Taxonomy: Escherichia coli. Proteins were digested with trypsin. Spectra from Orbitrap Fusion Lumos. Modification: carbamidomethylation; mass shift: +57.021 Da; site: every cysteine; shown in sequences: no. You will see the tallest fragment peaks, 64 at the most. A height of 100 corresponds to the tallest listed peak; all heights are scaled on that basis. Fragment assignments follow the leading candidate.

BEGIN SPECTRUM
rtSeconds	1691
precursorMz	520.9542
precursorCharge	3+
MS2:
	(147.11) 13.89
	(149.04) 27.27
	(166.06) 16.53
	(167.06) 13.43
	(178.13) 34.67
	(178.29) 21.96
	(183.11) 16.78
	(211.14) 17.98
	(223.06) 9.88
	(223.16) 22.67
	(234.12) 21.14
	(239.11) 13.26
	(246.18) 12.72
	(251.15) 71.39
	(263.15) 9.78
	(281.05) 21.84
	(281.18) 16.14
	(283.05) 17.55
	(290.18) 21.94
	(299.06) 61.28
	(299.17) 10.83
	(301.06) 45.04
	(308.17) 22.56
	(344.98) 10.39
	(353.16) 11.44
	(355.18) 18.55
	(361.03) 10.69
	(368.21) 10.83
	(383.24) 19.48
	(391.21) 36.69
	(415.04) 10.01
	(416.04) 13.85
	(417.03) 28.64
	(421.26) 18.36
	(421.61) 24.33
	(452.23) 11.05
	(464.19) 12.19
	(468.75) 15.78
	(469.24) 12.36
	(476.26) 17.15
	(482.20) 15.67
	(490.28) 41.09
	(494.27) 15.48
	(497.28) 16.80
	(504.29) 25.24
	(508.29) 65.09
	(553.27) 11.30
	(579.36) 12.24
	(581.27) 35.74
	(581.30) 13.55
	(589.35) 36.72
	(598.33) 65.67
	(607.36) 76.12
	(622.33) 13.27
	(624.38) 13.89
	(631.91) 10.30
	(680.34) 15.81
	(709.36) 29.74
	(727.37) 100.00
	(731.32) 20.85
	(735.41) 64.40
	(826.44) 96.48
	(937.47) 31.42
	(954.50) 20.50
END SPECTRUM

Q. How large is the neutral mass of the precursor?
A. 1559.841 Da = 3 × (m/z − 1.00728).

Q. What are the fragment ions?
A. 147.11 -> y1; 223.16 -> a2; 246.18 -> y2; 251.15 -> b2; 308.17 -> b3; 353.16 -> int. TNH; 355.18 -> y6-H2O²⁺; 368.21 -> b7²⁺; 383.24 -> y3; 421.26 -> b4; 452.23 -> int. TNHV; 468.75 -> y8-H2O²⁺; 469.24 -> y8-NH3²⁺; 482.20 -> int. ETNH; 490.28 -> b5-H2O; 497.28 -> y4; 508.29 -> b5; 579.36 -> a6; 581.30 -> y5-NH3; 589.35 -> b6-H2O; 598.33 -> y5; 607.36 -> b6; 709.36 -> y6-H2O; 727.37 -> y6; 735.41 -> b7; 826.44 -> y7; 937.47 -> y8-NH3; 954.50 -> y8

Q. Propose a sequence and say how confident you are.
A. {"LHGLSVQVETNHVK": "near certain"}

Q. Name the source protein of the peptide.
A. Adenylate cyclase (cyaA, Q8XAP1), residues 715 to 728.

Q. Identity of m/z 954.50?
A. Assignment for m/z 954.50: y8, i.e. the last 8 residues (QVETNHVK), charge 1+.